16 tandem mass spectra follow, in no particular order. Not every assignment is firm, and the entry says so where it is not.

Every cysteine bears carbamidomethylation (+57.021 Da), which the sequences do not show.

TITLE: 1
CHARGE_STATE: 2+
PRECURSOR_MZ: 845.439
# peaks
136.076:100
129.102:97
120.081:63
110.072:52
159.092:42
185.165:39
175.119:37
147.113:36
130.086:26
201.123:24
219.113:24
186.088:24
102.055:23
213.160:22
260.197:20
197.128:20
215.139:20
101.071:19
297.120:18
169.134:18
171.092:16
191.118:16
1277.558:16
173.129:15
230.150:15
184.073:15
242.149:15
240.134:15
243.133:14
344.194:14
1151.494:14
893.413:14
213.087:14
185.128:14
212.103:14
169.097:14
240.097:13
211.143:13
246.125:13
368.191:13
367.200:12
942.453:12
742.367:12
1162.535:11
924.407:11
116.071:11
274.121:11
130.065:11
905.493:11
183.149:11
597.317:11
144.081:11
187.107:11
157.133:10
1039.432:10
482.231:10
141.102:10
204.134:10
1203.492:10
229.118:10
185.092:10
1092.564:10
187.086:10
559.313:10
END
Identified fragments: y1 +K (147.11) | y2 +L (260.20) | y9 (905.49) | b2 +AF (219.11) | b5 +LQH (597.32) | y1-H2O (129.10) | y1-NH3 (130.09) | a2 (191.12) | immonium Q (101.07) | immonium E (102.06) | immonium H (110.07) | immonium F (120.08) | immonium W (159.09)
Likeliest peptide: AFLQHWSSALSAELK as its M+2 isotope
Confidence: 0.40

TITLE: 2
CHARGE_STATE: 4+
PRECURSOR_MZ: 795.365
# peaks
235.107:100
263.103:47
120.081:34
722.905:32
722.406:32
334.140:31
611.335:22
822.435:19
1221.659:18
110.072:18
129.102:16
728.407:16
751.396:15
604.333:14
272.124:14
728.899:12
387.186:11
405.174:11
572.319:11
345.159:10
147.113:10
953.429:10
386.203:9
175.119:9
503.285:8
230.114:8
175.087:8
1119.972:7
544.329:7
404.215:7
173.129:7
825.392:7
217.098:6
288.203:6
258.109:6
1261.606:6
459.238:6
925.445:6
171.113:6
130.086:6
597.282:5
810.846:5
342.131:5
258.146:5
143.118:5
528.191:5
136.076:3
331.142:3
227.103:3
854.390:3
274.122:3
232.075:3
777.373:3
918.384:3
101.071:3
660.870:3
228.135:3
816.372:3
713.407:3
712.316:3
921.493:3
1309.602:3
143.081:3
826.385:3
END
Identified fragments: y1 +K (147.11) | y3 +QE (404.22) | y4 +V (503.29) | y5 +T (604.33) | y6 +F (751.40) | y7 +A (822.44) | y8 +V (921.49) | b2 +DF (263.10) | b3 +A (334.14) | b4 +A (405.17) | y1-H2O (129.10) | y1-NH3 (130.09) | y2-H2O (258.15) | y3-H2O (386.20) | y3-NH3 (387.19) | b22-H2O^2 (1119.97) | a2 (235.11) | AA internal (143.08) | AV-CO internal (143.12) | AV internal (171.11) | PE internal (227.10) | VQ internal (228.14) | ASA internal (230.11) | QE internal (258.11) | PED internal (342.13) | PEDAD internal (528.19) | immonium Q (101.07) | immonium H (110.07) | immonium F (120.08)
Likeliest peptide: DFAAVDPTHNHASAHPEDADGTVAFTVQEK as its M+1 isotope
Confidence: 0.40
Other possibilities: DFAAVDPTHN[+0.9840]HASAHPEDADGTVAFTVQEK [0.35]

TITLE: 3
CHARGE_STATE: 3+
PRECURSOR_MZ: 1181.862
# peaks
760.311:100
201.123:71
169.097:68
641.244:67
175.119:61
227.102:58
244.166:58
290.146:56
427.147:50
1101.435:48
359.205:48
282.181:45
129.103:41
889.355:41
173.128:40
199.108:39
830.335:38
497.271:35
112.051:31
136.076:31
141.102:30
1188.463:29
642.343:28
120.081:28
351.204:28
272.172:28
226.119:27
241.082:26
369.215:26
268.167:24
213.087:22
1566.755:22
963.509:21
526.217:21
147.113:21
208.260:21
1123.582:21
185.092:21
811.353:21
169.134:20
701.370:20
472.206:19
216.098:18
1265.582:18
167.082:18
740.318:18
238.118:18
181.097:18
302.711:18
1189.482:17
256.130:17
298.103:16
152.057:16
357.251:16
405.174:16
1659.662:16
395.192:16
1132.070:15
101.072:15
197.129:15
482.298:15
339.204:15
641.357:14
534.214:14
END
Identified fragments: y1 +R (175.12) | y2 +D (290.15) | y3 +D (405.17) | y4 +E (534.21) | y6 +PE (760.31) | y7 +E (889.36) | y9 +PD (1101.44) | y10 +S (1188.46) | y15 (1659.66) | y15^2 (830.34) | b2 +SL (201.12) | b5 +LPA (482.30) | a2 (173.13) | PAS-H2O internal (238.12) | PAS internal (256.13) | PVA internal (268.17) | LPA internal (282.18) | PVAA internal (339.20) | PEPA internal (395.19) | PASTD internal (472.21) | immonium Q (101.07)
Likeliest peptide: SLLPALS[+79.9663]QPVAATTPEPEPASTDSPDEPEEDDR as its M+2 isotope
Confidence: 0.70
Other possibilities: SLLPALSQPVAATT[+79.9663]PEPEPASTDSPDEPEEDDR as its M+2 isotope [0.10]; SLLPALSQPVAAT[+79.9663]TPEPEPASTDSPDEPEEDDR as its M+2 isotope [0.05]
From protein: Mis12 domain-containing protein (NCU06463, Q7RYV6)

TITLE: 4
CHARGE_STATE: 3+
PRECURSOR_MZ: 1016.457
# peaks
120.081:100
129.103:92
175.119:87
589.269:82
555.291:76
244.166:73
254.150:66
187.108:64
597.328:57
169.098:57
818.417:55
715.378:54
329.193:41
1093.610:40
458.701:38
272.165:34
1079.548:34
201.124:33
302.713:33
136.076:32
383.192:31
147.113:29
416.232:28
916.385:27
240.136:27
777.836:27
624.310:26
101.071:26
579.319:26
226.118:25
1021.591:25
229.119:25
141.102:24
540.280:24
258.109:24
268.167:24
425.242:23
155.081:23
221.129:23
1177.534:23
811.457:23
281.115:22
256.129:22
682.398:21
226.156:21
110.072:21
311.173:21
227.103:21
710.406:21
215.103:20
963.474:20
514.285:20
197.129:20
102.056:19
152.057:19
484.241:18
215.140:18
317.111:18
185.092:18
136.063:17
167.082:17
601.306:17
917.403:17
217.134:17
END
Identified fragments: y1 +R (175.12) | y3 +PG (329.19) | y4 +S (416.23) | y7 +PTT (715.38) | y11 (1177.53) | y11^2 (589.27) | b3 +ASL (272.17) | y6-NH3 (601.31) | y11-H3PO4 (1079.55) | y11-H3PO4^2 (540.28) | b3-H2O (254.15) | a3 (244.17) | TSPP internal (383.19) | PTTSP internal (484.24) | immonium Q (101.07) | immonium E (102.06) | immonium Y (136.08)
Likeliest peptide: ASLVDCICTGYQELATSPPTS[+79.9663]PTTSPGR as its M+1 isotope
Confidence: 0.50
Other possibilities: ASLVDCICTGYQELATSPPT[+79.9663]SPTTSPGR as its M+1 isotope [0.05]

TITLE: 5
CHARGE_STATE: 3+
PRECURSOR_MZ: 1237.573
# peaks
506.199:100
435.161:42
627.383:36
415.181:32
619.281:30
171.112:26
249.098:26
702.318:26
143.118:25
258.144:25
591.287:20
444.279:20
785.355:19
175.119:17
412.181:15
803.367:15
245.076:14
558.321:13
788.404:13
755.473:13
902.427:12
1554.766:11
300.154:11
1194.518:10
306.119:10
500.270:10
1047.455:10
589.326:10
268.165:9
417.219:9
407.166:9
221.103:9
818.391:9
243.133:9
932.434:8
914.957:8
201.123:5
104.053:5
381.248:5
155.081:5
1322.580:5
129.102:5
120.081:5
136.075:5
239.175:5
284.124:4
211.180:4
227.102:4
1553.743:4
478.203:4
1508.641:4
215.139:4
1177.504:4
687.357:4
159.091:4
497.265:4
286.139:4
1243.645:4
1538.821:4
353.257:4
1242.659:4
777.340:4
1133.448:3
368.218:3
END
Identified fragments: y1 +R (175.12) | y5 (589.33) | y8 +GGD (818.39) | y9 +N (932.43) | y10 +D (1047.46) | y11 +F (1194.52) | y12 +Q (1322.58) | y13 +W (1508.64) | b3 +SGI (258.14) | y11-NH3 (1177.50) | immonium M (104.05) | immonium F (120.08) | immonium W (159.09)
Likeliest peptide: SGIMSEDNGSMVTLHDVLDAQWQFDNGGDETALR as its M+2 isotope
Confidence: 0.35
Other possibilities: SGIMSEDN[+0.9840]GSMVTLHDVLDAQWQFDNGGDETALR as its M+1 isotope [0.20]

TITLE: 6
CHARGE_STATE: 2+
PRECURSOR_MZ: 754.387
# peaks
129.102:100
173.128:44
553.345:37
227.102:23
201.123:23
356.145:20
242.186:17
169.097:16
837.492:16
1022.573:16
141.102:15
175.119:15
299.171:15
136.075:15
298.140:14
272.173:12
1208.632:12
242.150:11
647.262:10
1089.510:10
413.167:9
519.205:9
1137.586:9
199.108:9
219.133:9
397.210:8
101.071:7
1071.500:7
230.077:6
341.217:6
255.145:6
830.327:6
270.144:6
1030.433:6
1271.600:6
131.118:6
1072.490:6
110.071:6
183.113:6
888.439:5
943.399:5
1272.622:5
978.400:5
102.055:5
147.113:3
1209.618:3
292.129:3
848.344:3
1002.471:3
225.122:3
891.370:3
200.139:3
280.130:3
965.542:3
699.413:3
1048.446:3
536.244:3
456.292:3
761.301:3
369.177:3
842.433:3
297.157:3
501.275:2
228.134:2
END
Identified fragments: y1 +R (175.12) | y2 +P (272.17) | y4 +AL (456.29) | y5 +P (553.35) | y8 +GNI (837.49) | y9 +Q (965.54) | y10 +G (1022.57) | y12 +AD (1208.63) | b2 +AP (169.10) | b3 +E (298.14) | b4 +A (369.18) | y2-NH3 (255.15) | b3-H2O (280.13) | a2 (141.10) | a3 (270.14) | PEAD internal (413.17) | immonium Q (101.07) | immonium E (102.06)
Likeliest peptide: APEADGQGNIPALPR as its M+2 isotope
Confidence: 0.99
Mods: none
From protein: FK506-binding protein 4 (fkr-4, Q7SCN0)

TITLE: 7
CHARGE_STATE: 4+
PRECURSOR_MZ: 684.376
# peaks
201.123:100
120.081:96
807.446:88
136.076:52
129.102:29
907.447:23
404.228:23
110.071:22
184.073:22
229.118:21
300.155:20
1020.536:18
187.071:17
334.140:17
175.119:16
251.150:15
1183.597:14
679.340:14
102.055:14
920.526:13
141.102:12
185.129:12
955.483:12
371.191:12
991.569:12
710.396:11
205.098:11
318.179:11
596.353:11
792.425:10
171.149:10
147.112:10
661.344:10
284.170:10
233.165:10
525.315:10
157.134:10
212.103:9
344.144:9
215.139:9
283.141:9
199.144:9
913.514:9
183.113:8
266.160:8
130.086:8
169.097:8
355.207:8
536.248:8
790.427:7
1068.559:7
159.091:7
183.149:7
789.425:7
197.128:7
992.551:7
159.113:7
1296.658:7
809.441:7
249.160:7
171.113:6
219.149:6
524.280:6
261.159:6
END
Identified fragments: y1 +K (147.11) | y2 +H (284.17) | y3 +A (355.21) | y5 +GL (525.32) | y6 +A (596.35) | y7 +N (710.40) | y8 +P (807.45) | y8^2 (404.23) | y9 +L (920.53) | y10 +A (991.57) | b2 +DL (229.12) | b3 +D (344.14) | b8 (907.45) | b9 +I (1020.54) | b10 +Y (1183.60) | b11 +L (1296.66) | y1-H2O (129.10) | y1-NH3 (130.09) | y2-H2O (266.16) | y8-NH3 (790.43) | a2 (201.12) | LA-CO internal (157.13) | GL internal (171.11) | LA internal (185.13) | GE internal (187.07) | FG internal (205.10) | PN internal (212.10) | LF-CO internal (233.17) | LH internal (251.15) | LF internal (261.16) | PNA internal (283.14) | DLA internal (300.16) | LFG internal (318.18) | FGE internal (334.14) | GELA internal (371.19) | PNAGLA internal (524.28) | immonium E (102.06) | immonium H (110.07) | immonium F (120.08) | immonium Y (136.08)
Likeliest peptide: DLDLALHEIYLFGELALPNAGLAHK as its M+1 isotope
Confidence: 0.99
Mods: none

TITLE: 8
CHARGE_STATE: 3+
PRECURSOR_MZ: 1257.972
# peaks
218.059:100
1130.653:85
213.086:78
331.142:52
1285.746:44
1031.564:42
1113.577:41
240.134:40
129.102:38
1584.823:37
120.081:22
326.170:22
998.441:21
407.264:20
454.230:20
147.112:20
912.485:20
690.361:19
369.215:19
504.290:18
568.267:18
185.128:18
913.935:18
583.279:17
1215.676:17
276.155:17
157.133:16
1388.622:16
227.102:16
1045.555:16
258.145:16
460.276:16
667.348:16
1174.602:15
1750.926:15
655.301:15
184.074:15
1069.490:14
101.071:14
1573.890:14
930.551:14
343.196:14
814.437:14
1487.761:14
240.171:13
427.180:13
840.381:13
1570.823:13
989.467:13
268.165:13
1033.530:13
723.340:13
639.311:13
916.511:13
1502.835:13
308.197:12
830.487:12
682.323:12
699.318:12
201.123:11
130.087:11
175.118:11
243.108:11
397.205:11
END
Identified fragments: y1 +R (175.12) | y5 (583.28) | y8 +AGE (840.38) | y10 +GT (998.44) | y11 +A (1069.49) | y20^2 (913.94) | b11 (1130.65) | immonium F (120.08)
Likeliest peptide: LVEATLPHGLVPPIVMEFPGITAGGGFAGTAGESSSFR as its M+2 isotope
Confidence: 0.60

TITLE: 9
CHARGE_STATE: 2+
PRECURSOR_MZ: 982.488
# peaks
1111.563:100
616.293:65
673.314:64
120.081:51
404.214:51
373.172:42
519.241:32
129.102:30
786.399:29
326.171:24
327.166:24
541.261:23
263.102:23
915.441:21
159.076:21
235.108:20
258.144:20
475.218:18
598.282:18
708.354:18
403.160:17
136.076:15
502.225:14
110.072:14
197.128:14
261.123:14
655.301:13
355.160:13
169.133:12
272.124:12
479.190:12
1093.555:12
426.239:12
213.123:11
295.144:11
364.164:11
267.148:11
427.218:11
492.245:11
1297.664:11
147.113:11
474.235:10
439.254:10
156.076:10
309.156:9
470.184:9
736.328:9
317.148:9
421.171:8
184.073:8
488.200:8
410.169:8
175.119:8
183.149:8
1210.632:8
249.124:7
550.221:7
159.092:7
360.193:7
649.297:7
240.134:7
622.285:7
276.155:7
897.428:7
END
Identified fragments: y1 +K (147.11) | y2 +E (276.16) | y4 +GA (404.21) | y5 +N[+0.9840] (519.24) | y6 +P (616.29) | y7 +G (673.31) | y8 +L (786.40) | y9 +E (915.44) | y11 +PV (1111.56) | y12 +V (1210.63) | y13 +S (1297.66) | b2 +TG (159.08) | b3 +V (258.14) | b4 +D (373.17) | y1-H2O (129.10) | y6-H2O (598.28) | y7-H2O (655.30) | y9-H2O (897.43) | y11-H2O (1093.56) | b3-H2O (240.13) | b4-H2O (355.16) | b5-H2O (502.23) | b6-H2O (649.30) | b7-H2O (736.33) | VP-CO internal (169.13) | VP internal (197.13) | FS internal (235.11) | DF internal (263.10) | FF-CO internal (267.15) | GVD internal (272.12) | FF internal (295.14) | PVE internal (326.17) | DFF internal (410.17) | PVEL internal (439.25) | immonium F (120.08)
Likeliest peptide: TGVDFFSVPVELGPN[+0.9840]GAEK
Confidence: 0.99
Mods: deamidation on N15
From protein: Malate dehydrogenase (tca-16, U9WGI5)

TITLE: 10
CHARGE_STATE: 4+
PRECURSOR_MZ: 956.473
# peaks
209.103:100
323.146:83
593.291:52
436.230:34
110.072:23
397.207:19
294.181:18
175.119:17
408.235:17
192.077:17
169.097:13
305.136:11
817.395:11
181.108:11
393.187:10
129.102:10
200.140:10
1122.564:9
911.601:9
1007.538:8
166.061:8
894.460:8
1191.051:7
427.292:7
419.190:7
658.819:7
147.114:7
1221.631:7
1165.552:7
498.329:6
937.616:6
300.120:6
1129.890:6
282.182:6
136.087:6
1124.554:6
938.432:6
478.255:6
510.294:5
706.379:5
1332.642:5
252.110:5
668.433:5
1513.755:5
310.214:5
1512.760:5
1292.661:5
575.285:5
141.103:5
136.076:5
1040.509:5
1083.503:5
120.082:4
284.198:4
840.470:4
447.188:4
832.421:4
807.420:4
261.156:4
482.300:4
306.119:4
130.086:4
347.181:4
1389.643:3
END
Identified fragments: y1 +K (147.11) | y2 +F (294.18) | y5 +PSD (593.29) | y6 +L (706.38) | y7 +T (807.42) | y8 +S (894.46) | y9 +I (1007.54) | y10 +D (1122.56) | y11 +V (1221.63) | y12 +A (1292.66) | y14 +GY (1512.76) | y19^2 (1040.51) | y21^2 +HI (1165.55) | b2 +AH (209.10) | b3 +N (323.15) | b4 +I (436.23) | b8 (832.42) | y1-H2O (129.10) | y1-NH3 (130.09) | y5-H2O (575.29) | b3-H2O (305.14) | b3-NH3 (306.12) | a2 (181.11) | a4 (408.24) | PA-CO internal (141.10) | PA internal (169.10) | HN internal (252.11) | IPA internal (282.18) | PSD internal (300.12) | PALD internal (397.21) | PSDF internal (447.19) | PALDL internal (510.29) | immonium H (110.07) | immonium F (120.08) | immonium Y (136.08) | y14 iso1 (1513.76)
Likeliest peptide: AHNIPALDLTTGQCHITSQNHGYAVDISTLPSDFK as its M+1 isotope
Confidence: 0.85
Mods: only the fixed ones
From protein: Carbamoyl phosphate synthase arginine-specific small chain (arg-2, P22572)

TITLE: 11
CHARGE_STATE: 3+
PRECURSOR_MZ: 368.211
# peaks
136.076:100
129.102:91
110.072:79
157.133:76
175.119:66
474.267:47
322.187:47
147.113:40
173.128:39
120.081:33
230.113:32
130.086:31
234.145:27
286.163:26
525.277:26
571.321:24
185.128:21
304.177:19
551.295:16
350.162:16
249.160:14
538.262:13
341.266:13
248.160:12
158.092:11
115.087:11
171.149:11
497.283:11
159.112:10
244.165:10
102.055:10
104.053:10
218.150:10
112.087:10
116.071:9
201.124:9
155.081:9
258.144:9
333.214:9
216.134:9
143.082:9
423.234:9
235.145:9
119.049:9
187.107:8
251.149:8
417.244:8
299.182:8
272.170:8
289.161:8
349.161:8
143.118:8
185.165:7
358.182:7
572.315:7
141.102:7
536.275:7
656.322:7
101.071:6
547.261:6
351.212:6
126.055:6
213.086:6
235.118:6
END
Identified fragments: y1 +K (147.11) | y2 +S (234.15) | y3 +V (333.21) | b2 +AA (143.08) | b3 +R (299.18) | b5 +PE (525.28) | b6 +M (656.32) | y1-H2O (129.10) | y1-NH3 (130.09) | y2-H2O (216.13) | a2 (115.09) | a5 (497.28) | immonium E (102.06) | immonium M (104.05) | immonium R-NH3 (112.09)
Likeliest peptide: AARPEMLVSK as its M+1 isotope
Confidence: 0.90
Mods: none
From protein: Uncharacterized protein (NCU02494, Q7SG70)

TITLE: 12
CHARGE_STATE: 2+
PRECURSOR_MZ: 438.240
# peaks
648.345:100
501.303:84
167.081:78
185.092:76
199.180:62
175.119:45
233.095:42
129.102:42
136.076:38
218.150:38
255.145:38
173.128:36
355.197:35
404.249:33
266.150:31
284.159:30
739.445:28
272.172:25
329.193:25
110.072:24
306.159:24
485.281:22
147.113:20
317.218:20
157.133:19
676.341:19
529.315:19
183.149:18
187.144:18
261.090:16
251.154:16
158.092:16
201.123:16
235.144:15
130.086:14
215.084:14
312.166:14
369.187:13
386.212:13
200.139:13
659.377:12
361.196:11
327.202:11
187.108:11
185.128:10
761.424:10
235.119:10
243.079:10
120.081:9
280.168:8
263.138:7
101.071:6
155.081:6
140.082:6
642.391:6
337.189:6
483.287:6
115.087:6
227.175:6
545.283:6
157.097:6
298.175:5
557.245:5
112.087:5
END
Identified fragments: y1 +K (147.11) | y2 +A (218.15) | y3 +V (317.22) | y4 +S (404.25) | y5 +P (501.30) | y5^2 (251.15) | b2 +EM (261.09) | y1-H2O (129.10) | y1-NH3 (130.09) | y2-H2O (200.14) | y2-NH3 (201.12) | y5-H2O (483.29) | b2-H2O (243.08) | a2 (233.10) | PSV-H2O internal (266.15) | PSV internal (284.16) | LPS internal (298.18) | PSVA internal (355.20)
Likeliest peptide: EMLPSVAK as its M+1 isotope
Confidence: 0.99
Mods: none
From protein: Multifunctional protein pyr-3 (pyr-3, Q7S8A6)

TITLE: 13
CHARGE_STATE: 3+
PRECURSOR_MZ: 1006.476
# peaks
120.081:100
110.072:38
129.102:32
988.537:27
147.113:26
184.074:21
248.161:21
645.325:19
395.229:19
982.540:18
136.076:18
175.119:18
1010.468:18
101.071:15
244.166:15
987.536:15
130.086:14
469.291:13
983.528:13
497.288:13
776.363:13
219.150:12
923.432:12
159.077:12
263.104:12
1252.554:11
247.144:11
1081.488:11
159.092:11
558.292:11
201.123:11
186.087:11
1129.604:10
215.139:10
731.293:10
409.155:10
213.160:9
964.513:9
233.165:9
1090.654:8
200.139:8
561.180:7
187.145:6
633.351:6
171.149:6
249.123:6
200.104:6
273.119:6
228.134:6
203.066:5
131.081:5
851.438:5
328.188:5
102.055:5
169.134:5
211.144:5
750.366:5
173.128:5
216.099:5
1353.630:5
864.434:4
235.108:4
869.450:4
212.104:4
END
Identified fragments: y1 +K (147.11) | y2 +T (248.16) | y3 +F (395.23) | y4 +Y (558.29) | y5 +S (645.33) | y6 +M (776.36) | y7 +F (923.43) | y8 +S (1010.47) | y11 +GNA (1252.55) | y12 +T (1353.63) | b2 +VF (247.14) | b4 +IH (497.29) | b8 (869.45) | b9 +L (982.54) | b10 +F (1129.60) | y1-H2O (129.10) | y1-NH3 (130.09) | b8-H2O (851.44) | b14-NH3^2 (750.37) | a2 (219.15) | a4 (469.29) | TG-CO internal (131.08) | TG internal (159.08) | QG internal (186.09) | TL-CO internal (187.15) | DS internal (203.07) | TL internal (215.14) | SQ internal (216.10) | SF internal (235.11) | FT internal (249.12) | FD internal (263.10) | SQG internal (273.12) | immonium Q (101.07) | immonium H (110.07) | immonium F (120.08) | immonium Y (136.08)
Likeliest peptide: VFIHPSSTLFDSQGFTGNASFMSYFTK as its M+1 isotope
Confidence: 0.90
Other possibilities: VFIHPSSTLFDSQ[+0.9840]GFTGNASFMSYFTK [0.05]
Mods: none
From protein: DEAD/DEAH box helicase (NCU01143, F5HH60)

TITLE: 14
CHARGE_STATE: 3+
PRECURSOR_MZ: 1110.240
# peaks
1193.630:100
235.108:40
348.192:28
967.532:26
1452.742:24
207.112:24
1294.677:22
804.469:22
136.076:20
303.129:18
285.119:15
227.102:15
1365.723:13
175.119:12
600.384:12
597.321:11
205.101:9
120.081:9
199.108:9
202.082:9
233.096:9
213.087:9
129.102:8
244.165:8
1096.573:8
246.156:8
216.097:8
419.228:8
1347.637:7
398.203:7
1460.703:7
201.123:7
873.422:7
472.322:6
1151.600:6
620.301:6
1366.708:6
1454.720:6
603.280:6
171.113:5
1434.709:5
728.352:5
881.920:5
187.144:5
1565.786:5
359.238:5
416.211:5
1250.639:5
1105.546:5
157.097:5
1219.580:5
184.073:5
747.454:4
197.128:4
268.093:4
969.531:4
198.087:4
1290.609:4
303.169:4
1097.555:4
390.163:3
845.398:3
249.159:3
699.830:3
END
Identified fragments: y1 +R (175.12) | y2 +A (246.16) | y3 +L (359.24) | y4 +L (472.32) | y6 +GA (600.38) | y7 +F (747.45) | y8 +G (804.47) | y9 +Y (967.53) | y10 +E (1096.57) | y11 +P (1193.63) | y11^2 (597.32) | y12 +T (1294.68) | y13 +A (1365.72) | y14 +S (1452.74) | b2 +AY (235.11) | b3 +I (348.19) | b4 +A (419.23) | b6 +NS (620.30) | b10 (1105.55) | b11 +N (1219.58) | b12 +A (1290.61) | b13 +G (1347.64) | b17^2 (881.92) | y14-H2O (1434.71) | b6-NH3 (603.28) | b8-NH3 (845.40) | b17-NH3^2 (873.42) | a2 (207.11) | GI internal (171.11) | NS-H2O internal (184.07) | NT-H2O internal (198.09) | TP internal (199.11) | SI internal (201.12) | NS internal (202.08) | NT internal (216.10) | PE internal (227.10) | SNT-H2O internal (285.12) | SNT internal (303.13) | PEY internal (390.16) | ISNT internal (416.21) | immonium F (120.08) | immonium Y (136.08)
Likeliest peptide: AYIANSIEKDNAGISNTISATPEYGFGALLAR as its M+1 isotope
Confidence: 0.95
Mods: none
From protein: Sulfite reductase [NADPH] subunit beta (cys-4, Q7S8U6)

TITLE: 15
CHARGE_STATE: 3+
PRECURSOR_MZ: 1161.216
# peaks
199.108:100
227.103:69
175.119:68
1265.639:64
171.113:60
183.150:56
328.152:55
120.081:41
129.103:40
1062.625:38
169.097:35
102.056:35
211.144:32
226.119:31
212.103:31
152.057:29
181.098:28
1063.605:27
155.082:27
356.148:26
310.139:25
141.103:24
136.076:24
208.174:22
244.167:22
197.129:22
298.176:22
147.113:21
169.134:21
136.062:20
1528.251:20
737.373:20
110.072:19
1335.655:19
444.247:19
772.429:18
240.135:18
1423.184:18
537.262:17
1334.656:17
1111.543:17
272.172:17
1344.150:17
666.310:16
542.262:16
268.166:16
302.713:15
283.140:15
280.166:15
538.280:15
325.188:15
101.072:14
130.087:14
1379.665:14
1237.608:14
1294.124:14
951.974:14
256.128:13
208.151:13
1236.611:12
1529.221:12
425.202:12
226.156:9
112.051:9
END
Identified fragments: y1 +R (175.12) | y5 (537.26) | y7 +SI (737.37) | y11 (1111.54) | y13 +PG (1265.64) | b2 +TP (199.11) | b3 +E (328.15) | b4 +P (425.20) | b5 +L (538.28) | y14-H3PO4 (1334.66) | y19-H3PO4^2 (951.97) | y24-H3PO4^2 (1236.61) | y26-H3PO4^2 (1344.15) | y27-H3PO4^2 (1379.67) | y28-H3PO4^2 (1423.18) | y30-H3PO4^2 (1528.25) | b2-H2O (181.10) | b3-H2O (310.14) | a2 (171.11) | PLS-H2O internal (280.17) | PLS internal (298.18) | immonium E (102.06) | y14-H3PO4 iso1 (1335.66)
Likeliest peptide: TPEPLSATNNNNNLSLRPDS[+79.9663]PGSSSISISSTSR as its M+1 isotope
Confidence: 0.85
Mods: phosphorylation on S20
From protein: Involucrin repeat protein (NCU02793, V5IRA6)

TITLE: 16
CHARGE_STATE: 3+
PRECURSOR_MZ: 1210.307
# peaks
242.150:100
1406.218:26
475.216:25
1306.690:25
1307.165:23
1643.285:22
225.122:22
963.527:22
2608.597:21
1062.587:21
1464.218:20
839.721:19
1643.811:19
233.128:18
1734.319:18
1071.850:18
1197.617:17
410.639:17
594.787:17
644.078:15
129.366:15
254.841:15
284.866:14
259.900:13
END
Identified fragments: y8 (963.53) | y9 +V (1062.59) | y21^2 (1197.62) | y23^2 +FA (1306.69) | b2 +LQ (242.15) | b2-NH3 (225.12) | PYVD internal (475.22)
Likeliest peptide: LQTPYVDVVFAHRPDAATPMLEIVEAFTQVIR as its M+2 isotope
Confidence: 0.60

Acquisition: Species of origin: Neurospora crassa. The study asks how Neurospora crassa changes protein phosphorylation in the first minutes after sensing plant cell wall-related sugars. Sucrose-grown wild-type mycelium was starved briefly, then shifted for 2 min to D-galacturonic acid plus L-rhamnose, D-glucose, D-xylose, cellobiose or glucomannodextrins, or kept for 1 h without carbon, with 4 biological replicates. Global proteome and IMAC-enriched phosphoproteome were measured label-free. Peptides were produced with trypsin as the protease. The instrument was Q Exactive.